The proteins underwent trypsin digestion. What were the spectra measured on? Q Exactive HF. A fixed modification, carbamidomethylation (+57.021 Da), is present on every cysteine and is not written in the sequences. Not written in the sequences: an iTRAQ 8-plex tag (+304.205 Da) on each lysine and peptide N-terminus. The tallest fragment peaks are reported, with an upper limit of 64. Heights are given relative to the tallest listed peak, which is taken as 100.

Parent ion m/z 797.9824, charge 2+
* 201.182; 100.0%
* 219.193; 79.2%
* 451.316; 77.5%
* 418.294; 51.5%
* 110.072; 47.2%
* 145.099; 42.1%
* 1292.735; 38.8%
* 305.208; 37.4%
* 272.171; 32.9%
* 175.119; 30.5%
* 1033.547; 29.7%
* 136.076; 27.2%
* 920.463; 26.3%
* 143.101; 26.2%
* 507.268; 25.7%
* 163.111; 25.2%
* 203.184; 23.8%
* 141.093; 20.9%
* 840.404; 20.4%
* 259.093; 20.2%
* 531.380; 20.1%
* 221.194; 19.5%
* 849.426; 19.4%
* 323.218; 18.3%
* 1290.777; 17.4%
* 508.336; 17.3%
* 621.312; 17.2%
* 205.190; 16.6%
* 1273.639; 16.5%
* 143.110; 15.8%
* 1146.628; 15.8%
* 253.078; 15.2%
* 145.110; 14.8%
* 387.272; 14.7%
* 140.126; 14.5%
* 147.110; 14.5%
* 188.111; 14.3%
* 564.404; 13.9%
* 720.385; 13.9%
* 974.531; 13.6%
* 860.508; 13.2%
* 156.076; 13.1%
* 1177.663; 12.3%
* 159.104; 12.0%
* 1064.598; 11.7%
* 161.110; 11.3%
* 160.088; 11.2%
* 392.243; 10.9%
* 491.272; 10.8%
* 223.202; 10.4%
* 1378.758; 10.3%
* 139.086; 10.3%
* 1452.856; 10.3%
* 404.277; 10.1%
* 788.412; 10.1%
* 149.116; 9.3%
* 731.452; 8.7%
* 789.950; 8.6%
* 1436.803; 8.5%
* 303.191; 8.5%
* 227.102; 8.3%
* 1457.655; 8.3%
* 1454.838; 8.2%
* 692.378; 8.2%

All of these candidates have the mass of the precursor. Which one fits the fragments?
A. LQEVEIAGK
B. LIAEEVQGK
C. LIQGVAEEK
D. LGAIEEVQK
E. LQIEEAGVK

Answer: B

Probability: 99%
Fragment annotation:
intact tag	305.208
b1	418.294
y1	451.316
y2	508.336
b2	531.380
b4	731.452
b5	860.508
y7	1064.598
y8	1177.663